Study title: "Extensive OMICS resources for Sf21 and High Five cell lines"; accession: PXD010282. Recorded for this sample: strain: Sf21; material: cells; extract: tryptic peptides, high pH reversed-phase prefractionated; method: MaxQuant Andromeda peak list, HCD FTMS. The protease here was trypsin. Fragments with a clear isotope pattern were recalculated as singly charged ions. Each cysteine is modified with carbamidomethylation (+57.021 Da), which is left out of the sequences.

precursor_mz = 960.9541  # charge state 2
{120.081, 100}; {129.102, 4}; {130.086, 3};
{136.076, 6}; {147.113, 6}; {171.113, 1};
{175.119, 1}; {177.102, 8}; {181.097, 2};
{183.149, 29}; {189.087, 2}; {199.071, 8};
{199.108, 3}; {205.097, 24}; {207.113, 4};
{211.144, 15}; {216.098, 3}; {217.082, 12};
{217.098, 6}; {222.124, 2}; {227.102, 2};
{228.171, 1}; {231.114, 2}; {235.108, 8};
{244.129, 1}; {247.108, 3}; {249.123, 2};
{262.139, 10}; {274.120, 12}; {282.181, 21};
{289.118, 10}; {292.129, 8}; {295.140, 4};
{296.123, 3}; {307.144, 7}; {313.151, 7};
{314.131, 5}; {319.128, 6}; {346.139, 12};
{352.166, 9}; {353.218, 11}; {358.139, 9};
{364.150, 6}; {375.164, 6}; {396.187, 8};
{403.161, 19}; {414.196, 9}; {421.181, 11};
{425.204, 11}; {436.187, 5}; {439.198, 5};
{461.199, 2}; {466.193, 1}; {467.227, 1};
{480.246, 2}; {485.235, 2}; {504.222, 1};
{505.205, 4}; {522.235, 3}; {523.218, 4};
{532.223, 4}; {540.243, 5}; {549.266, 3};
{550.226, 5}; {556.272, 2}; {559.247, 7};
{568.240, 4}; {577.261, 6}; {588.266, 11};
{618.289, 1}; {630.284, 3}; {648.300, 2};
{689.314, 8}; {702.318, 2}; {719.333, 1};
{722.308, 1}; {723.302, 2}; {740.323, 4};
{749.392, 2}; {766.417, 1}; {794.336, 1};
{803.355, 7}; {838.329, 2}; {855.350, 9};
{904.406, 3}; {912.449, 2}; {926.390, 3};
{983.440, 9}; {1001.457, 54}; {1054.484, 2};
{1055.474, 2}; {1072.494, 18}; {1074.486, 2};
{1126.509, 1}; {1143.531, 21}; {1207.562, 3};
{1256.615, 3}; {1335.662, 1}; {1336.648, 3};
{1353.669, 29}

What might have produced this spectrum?
FGFSEPIAAPTNTYYDK - 99%

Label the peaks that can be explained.
y1 at 147.113, y2 at 262.139, y3 at 425.204, y4 at 588.266, y5 at 689.314, y6 at 803.355, y7 at 904.406, y8 at 1001.457, y9 at 1072.494, y10 at 1143.531, y11 at 1256.615, y12 at 1353.669, b2 at 205.097, b3 at 352.166, b4 at 439.198, b5 at 568.240, y1-H2O at 129.102, y1-NH3 at 130.086, y2-H2O at 244.129, y8-H2O at 983.440, y9-H2O at 1054.484, y9-NH3 at 1055.474, y10-NH3 at 1126.509, y12-H2O at 1335.662, y12-NH3 at 1336.648, b5-H2O at 550.226, a2 at 177.102, a5 at 540.243, internal PT-CO at 171.113, internal PT-H2O at 181.097, internal PI-CO at 183.149, internal SE-CO at 189.087, internal SE-H2O at 199.071, internal PT at 199.108, internal FS-CO at 207.113, internal PI at 211.144, internal TN at 216.098, internal SE at 217.082, internal FS-H2O at 217.098, internal EP at 227.102, internal FS at 235.108, internal GFS-H2O at 274.120, internal PIA at 282.181, internal GFS at 292.129, internal PTN-H2O at 295.140, internal PTN at 313.151, internal FSE-H2O at 346.139, internal PIAA at 353.218, internal FSE at 364.150, internal PTNT at 414.196, internal PTNTY at 577.261, internal PTNTYY at 740.323, F immonium at 120.081, Y immonium at 136.076

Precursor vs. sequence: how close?
Calc. m/z 960.9543, error -0.3 ppm.

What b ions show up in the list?
b2, b3, b4 and b5.

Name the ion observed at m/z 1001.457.
m/z: 1001.457 | Ion: y8 | Description: the last 8 residues (PTNTYYDK), charge 1+